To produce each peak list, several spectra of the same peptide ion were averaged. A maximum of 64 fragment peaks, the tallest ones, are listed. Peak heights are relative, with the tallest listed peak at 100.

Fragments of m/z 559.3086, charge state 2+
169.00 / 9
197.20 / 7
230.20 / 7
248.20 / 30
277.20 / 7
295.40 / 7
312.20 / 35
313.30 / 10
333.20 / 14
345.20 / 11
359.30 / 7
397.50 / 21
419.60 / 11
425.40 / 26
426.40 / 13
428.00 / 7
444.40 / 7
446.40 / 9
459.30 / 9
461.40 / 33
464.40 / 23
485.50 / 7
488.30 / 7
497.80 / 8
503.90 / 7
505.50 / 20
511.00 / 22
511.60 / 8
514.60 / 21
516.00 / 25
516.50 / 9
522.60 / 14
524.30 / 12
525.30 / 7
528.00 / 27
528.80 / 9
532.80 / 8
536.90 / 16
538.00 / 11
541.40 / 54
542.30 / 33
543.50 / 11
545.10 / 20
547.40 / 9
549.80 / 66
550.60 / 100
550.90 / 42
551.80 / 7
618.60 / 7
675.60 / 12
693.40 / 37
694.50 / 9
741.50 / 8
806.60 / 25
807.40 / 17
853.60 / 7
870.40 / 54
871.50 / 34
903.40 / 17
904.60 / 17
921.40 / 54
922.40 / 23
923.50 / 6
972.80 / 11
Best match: PVDIKTSETK, high
Modifications: none
Elemental formula: C48H84N12O18
Intensity explained: 46%
Bond coverage: 8 of 9
Protein match: Carbonic anhydrase 1 (CA1, P00915)
Position in protein: 31-40
Protein's organism: Homo sapiens
Stretches of unproven order: T9-K10
Interpreted peaks:
169.00	a2
197.20	b2
230.20	y2-H2O
248.20	y2
277.20	b5^2
312.20	b3
359.30	y3-H2O
425.40	b4
461.40	y8^2
464.40	y4
511.00	y9^2
547.40	y5-H2O
550.60	parent-H2O^2
693.40	y6
694.50	y6+i
741.50	b7
806.60	y7
853.60	b8-NH3
870.40	b8
871.50	b8+i
921.40	y8
922.40	y8+i

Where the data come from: The material is from Homo sapiens. Fragment ions were generated by CID. Fragment tolerance: 0.5 m/z.